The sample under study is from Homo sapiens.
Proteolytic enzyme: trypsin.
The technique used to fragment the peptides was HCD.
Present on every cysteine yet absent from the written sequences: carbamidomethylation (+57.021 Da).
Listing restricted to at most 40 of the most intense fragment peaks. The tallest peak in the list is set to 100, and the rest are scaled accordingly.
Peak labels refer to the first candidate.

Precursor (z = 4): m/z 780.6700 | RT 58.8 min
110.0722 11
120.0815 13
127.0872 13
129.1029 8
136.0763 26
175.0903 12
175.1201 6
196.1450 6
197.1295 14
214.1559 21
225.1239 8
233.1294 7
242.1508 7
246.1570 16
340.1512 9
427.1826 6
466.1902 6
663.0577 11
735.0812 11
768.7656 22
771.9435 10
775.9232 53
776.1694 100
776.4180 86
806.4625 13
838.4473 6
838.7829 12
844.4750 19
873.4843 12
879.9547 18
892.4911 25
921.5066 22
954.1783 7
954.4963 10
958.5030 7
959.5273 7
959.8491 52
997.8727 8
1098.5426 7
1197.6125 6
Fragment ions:
y1 +R: 175.1201
y2 +A: 246.1570
y16^3: 663.0577
y18^3 +TD: 735.0812
y19^3 +T: 768.7656
y20^3 +L: 806.4625
y21^3 +N: 844.4750
y22^3 +S: 873.4843
y23^3 +G: 892.4911
y24^3 +S: 921.5066
y25^3 +D: 959.8491
b2 +QI: 242.1508
b25^3: 958.5030
b2-17: 225.1239
b3-17: 340.1512
b4-17: 427.1826
a2: 214.1559
prec-18^4: 775.9232
prec-17^4: 776.1694
imm(Y): 136.0763
prec-17^4 iso1: 776.4180
Match: QIDSGSNLTTDLIVQRIITNRLEYEAR via the M+1 peak, very likely
Calculated mass: 3117.6418 Da
Intensity explained: 75%
Bond coverage: 11 of 26
Protein match: Ethanolamine-phosphate cytidylyltransferase (PCYT2, Q99447)
Protein's organism: Homo sapiens
Residues the ladder does not order: Q1-I2, T10-D11, L12-E25